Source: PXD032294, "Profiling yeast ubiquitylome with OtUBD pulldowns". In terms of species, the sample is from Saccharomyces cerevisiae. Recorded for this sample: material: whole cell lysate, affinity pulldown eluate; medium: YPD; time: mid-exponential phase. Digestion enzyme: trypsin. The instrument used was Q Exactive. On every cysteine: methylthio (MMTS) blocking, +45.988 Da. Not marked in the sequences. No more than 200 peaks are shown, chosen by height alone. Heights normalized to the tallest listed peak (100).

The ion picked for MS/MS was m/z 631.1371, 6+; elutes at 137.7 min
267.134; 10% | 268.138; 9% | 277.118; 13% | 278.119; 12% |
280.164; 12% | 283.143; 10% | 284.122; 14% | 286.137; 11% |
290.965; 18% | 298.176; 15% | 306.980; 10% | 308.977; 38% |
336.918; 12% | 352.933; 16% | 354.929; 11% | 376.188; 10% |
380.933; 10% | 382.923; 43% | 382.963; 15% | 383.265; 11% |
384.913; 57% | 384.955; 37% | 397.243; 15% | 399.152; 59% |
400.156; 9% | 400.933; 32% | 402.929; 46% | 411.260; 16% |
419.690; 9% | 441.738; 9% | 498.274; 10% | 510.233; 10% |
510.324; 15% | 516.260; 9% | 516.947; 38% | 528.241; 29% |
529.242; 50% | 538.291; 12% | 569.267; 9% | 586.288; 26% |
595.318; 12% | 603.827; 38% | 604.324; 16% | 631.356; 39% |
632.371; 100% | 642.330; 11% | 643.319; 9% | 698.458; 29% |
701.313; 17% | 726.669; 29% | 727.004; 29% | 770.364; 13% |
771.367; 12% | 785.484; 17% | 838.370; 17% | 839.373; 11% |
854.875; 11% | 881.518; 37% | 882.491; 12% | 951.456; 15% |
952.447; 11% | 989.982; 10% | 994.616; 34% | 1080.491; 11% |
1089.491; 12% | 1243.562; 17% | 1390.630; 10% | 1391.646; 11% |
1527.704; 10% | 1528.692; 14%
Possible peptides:
1) IPTVVQDKNPNPADDPDFYKHFYELHDYFEK (highly likely)
Precursor error: +1.4 ppm
Backbone bonds with an ion: 13 of 30
Protein match: Carboxypeptidase S (CPS1, P27614)
Protein's organism: Saccharomyces cerevisiae
Measured neutral mass: 3780.779 Da
Order taken from the database: I1-V4, Q6-N9, P10-N11, P12-D15, P16-K20, Y28-K31
Fragment matches: 399.152 [internal-PADD]; 529.242 [internal-LHDY]; 603.827 [b11++]; 726.669 [y16+++]; 727.004 [y16+++ isotope]; 586.288 [y4+]; 701.313 [y5+]; 1243.562 [y9+]; 838.370 [y6+]; 411.260 [b4+]; 604.324 [b11++ isotope]; 951.456 [y7+]; 298.176 [internal-PTV]; 397.243 [internal-PTVV]; 510.324 [b5+]; 284.122 [internal-PAD]; 538.291 [b10-NH3++]; 1089.491 [y16++]; 595.318 [b11-NH3++]; 280.164 [internal-PTV-H2O]; 383.265 [a4+]; 1080.491 [y8+]; 839.373 [y6+ isotope]; 1390.630 [y10+]; 1527.704 [y11+]; 498.274 [b9++]; 400.156 [internal-PADD isotope]; 419.690 [y6++]